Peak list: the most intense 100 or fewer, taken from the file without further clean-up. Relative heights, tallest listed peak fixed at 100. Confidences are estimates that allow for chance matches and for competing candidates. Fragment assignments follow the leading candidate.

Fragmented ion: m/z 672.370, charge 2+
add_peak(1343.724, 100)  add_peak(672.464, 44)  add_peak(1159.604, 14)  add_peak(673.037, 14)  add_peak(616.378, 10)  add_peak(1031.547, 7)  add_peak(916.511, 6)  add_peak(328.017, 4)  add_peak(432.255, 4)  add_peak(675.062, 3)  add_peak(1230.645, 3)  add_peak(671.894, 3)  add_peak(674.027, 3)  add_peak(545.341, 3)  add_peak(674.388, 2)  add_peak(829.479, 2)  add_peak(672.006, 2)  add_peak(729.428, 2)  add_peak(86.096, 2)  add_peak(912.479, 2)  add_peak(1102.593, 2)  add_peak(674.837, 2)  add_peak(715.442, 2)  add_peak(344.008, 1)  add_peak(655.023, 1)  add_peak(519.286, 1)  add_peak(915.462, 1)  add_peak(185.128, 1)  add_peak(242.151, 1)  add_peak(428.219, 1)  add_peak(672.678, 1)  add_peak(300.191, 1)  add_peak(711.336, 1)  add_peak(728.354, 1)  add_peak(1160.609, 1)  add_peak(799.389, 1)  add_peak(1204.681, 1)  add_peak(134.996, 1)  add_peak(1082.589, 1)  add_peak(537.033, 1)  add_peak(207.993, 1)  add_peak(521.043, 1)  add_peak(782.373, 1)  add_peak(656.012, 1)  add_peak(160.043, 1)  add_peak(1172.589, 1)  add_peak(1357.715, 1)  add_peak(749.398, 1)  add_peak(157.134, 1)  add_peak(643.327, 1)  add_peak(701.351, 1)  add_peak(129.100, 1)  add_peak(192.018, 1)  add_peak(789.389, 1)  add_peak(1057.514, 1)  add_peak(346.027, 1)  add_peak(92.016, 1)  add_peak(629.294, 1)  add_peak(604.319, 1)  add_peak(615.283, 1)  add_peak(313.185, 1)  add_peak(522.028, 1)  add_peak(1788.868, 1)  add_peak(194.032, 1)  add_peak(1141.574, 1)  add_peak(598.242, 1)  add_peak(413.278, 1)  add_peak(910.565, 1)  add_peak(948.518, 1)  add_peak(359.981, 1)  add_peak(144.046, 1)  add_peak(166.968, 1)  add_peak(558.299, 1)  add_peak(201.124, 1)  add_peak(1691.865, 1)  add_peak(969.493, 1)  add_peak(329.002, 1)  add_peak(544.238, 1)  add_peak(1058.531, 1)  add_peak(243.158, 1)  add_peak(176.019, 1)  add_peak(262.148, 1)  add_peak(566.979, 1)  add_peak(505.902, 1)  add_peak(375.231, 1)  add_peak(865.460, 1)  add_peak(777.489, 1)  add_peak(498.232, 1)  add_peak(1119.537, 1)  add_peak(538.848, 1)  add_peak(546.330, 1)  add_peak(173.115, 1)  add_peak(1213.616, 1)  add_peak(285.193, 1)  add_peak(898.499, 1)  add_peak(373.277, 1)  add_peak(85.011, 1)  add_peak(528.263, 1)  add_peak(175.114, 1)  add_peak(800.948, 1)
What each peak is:
  1343.72 precursor+
  1159.60 y12+
  616.38 y6+
  1031.55 y10+
  916.51 y9+
  432.26 y4+
  1230.65 y13+
  545.34 y5+
  829.48 y8+
  86.10 L/I immonium
  912.48 b10+
  1102.59 y11+
  715.44 y7+
  185.13 b2+
  242.15 b3+
  428.22 b5+
  711.34 b8-NH3+
  728.35 b8+
  1160.61 y12+ isotope
  799.39 b9+
  1082.59 b12+
  782.37 b9-NH3+
  157.13 a2+
  629.29 b7+
  313.19 b4+
  969.49 b11+
  262.15 y2+
  375.23 y3+
  1213.62 y13-NH3+
  285.19 a4+
  898.50 y9-H2O+
Proposed sequence: IAGADSNVAIGLSR (0.99)
Mods: none | Intensity explained: 61% | Bonds covered: 12 of 13 | Precursor neutral mass: 1342.725 Da | Stretches of unproven order: S13-R14

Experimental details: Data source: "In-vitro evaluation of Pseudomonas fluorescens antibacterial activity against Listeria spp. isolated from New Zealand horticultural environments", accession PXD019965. The sample derives from Pseudomonas fluorescens. Conditions of this sample: material: cells; medium: BHI broth; time: 24 h growth; extract: whole-cell lysate, tryptic digest. Digested with trypsin. Spectra were acquired on TripleTOF 6600.